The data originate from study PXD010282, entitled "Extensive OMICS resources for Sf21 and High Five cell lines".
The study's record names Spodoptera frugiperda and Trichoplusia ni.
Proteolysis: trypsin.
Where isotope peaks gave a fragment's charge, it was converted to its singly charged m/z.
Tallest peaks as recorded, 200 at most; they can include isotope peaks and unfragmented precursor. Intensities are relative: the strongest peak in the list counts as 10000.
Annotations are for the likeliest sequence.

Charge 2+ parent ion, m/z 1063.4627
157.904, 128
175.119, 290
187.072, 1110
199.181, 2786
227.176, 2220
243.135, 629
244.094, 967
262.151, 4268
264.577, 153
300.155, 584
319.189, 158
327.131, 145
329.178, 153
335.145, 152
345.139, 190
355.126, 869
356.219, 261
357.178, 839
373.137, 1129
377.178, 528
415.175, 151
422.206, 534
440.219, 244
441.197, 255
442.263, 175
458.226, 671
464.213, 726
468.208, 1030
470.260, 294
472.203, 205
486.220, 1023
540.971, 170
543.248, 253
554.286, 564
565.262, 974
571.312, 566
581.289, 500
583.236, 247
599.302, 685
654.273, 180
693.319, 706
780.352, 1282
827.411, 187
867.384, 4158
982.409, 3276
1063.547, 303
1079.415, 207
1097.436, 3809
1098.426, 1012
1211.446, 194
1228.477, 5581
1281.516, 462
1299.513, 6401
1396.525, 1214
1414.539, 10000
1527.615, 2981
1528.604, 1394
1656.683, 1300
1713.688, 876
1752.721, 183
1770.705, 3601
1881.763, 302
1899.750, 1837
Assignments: 175.12 y1; 262.15 y2; 377.18 y3; 464.21 y4; 565.26 y5; 693.32 y6; 780.35 y7; 867.38 y8; 982.41 y9; 1097.44 y10; 1228.48 y11; 1299.51 y12; 1414.54 y13; 1527.62 y14; 1656.68 y15; 1713.69 y16; 1770.71 y17; 1899.75 y18; 227.18 b2; 356.22 b3; 470.26 b5; 599.30 b6; 827.41 b8; 1079.42 y10-H2O; 1211.45 y11-NH3; 1281.52 y12-H2O; 1396.53 y13-H2O; 1752.72 y17-H2O; 1881.76 y18-H2O; 581.29 b6-H2O; 199.18 a2; 571.31 a6; 187.07 int EG; 243.14 int LE; 244.09 int EGG; 300.16 int LEG; 357.18 int LEGG; 373.14 int EGGE
Call: LLEGGEIDAMDDSSQTSDSR, high, 99%
Elemental formula: C83H136N24O39S; Theoretical neutral mass: 2124.9117 Da; Error: -0.4 ppm; Intensity explained: 87%; Protein match: ATP-dependent helicase brm (LOC113492515, A0A7E5VBY5); Location: 722-741; Species: Trichoplusia ni; Observed mass: 2124.911 Da; Residues whose order the peaks leave open: none